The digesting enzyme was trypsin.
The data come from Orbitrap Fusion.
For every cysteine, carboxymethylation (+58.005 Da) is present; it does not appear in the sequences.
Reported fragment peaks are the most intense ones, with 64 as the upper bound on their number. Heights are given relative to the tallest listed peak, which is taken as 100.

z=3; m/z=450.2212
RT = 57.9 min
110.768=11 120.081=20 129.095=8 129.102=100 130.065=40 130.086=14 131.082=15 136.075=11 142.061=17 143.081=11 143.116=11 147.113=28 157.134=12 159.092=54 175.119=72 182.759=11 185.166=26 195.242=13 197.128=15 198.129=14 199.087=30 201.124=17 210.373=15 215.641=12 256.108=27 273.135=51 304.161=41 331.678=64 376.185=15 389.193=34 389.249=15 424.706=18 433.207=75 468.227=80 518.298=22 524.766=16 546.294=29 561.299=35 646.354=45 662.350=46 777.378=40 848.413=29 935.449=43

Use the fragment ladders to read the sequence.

Converting the precursor at m/z 450.2212 (3+) to neutral mass gives 1347.642 Da.

y series read C-terminus first; origin at water plus a proton (19.018):
y1 175.119: +156.101 = R
y2 304.161: +129.042 = E
y3 433.207: +129.046 = E
y4 561.299: +128.092 = K
y5 662.350: +101.051 = T
y6 777.378: +115.028 = D
y7 848.413: +71.035 = A
y8 935.449: +87.036 = S
From the final y ion to the whole peptide (MH+): 413.20 = a gap (residues unknown)

So far the sequence reads [413.20]SADTKEER, with masses in place of the unread parts.

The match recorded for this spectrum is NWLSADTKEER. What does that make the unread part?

The gap of 413.20 is NWL, calculated 413.206.
Whole peptide: calculated 1347.642 Da, measured 1347.642.

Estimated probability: 0.99
Peaks accounted for: y1 175.12; y2 304.16; y3 433.21; y4 561.30; y5 662.35; y5++ 331.68; y6 777.38; y6++ 389.19; y7 848.41; y7++ 424.71; y8 935.45; y8++ 468.23; y9++ 524.77; a2 273.14; LS internal 201.12; imm. W 159.09